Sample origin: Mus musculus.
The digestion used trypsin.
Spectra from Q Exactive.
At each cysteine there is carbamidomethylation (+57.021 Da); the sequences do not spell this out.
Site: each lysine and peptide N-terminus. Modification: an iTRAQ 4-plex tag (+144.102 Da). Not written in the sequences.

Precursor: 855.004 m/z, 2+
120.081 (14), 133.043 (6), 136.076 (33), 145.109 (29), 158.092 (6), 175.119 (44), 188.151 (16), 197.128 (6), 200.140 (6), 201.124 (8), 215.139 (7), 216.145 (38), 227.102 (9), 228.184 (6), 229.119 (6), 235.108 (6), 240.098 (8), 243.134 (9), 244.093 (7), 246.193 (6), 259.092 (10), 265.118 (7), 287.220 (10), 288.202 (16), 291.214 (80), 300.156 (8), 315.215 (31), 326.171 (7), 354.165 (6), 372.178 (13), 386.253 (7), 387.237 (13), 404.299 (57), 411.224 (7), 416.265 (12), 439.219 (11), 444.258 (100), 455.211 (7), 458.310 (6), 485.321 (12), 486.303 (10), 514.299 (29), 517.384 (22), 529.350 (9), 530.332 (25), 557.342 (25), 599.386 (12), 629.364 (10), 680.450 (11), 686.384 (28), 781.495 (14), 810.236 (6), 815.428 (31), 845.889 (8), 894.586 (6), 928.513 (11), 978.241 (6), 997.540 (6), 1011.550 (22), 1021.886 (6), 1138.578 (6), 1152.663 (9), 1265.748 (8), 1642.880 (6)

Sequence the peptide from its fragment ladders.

For the precursor at m/z 855.004 in charge state 2+, the neutral mass is 1707.993 Da.

From a start of water plus a proton (19.018), the y ions read from the C-terminal end:
y1 291.214: +272.196 = K(+144.10)
y2 404.299: +113.085 = L/I
y3 517.384: +113.085 = L/I
y4 680.450: +163.066 = Y
y5 781.495: +101.045 = T
y6 894.586: +113.091 = L/I
y8 1152.663: +258.077 = possibly E + E
y9 1265.748: +113.085 = L/I
The gap from the last y ion to the whole peptide (MH+) is 443.25, which corresponds to a mass that would fit L/I + W, after taking off the terminal +144.10

In the b series, reading runs from the N-terminus and begins at a proton (1.007):
b1 216.145: +215.138 = A with the terminal +144.10
b2 315.215: +99.070 = V
b3 444.258: +129.043 = E
b4 557.342: +113.084 = L/I
b5 686.384: +129.042 = E
b6 815.428: +129.044 = E
b7 928.513: +113.085 = L/I

The matching peptide is AVEIEELTYIIK; 1707.990 Da is its calculated mass. The ladders do not distinguish L from I.

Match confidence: firm, 99%
Peak annotations:
- 291.214: y1
- 404.299: y2
- 517.384: y3
- 680.450: y4
- 781.495: y5
- 894.586: y6
- 1152.663: y8
- 1265.748: y9
- 216.145: b1
- 315.215: b2
- 444.258: b3
- 557.342: b4
- 686.384: b5
- 815.428: b6
- 928.513: b7
- 1011.550: b8-H2O
- 188.151: a1
- 287.220: a2
- 416.265: a3
- 529.350: a4
- 197.128: internal LT-H2O
- 201.124: internal VE-CO
- 215.139: internal LT
- 229.119: internal VE
- 243.134: internal EI
- 259.092: internal EE
- 265.118: internal TY
- 354.165: internal EIE-H2O
- 372.178: internal EIE
- 136.076: immonium Y
- 145.109: whole tag